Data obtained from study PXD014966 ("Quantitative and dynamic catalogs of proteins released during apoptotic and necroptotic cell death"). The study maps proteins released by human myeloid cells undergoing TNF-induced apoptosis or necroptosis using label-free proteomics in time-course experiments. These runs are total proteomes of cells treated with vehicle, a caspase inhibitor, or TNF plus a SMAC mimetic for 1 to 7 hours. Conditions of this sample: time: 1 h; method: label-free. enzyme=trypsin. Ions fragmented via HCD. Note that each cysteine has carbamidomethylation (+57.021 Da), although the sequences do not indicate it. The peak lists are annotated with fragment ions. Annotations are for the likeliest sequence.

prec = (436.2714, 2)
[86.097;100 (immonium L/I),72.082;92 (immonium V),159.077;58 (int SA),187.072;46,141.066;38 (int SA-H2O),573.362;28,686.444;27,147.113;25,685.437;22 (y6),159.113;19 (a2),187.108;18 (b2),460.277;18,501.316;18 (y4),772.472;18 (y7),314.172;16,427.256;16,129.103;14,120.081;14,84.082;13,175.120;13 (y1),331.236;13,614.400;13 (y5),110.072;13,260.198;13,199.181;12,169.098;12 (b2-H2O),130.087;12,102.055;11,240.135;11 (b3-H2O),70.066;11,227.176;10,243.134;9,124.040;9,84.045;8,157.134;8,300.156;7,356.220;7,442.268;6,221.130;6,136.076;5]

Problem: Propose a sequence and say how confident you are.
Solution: VSALNVLR [0.99]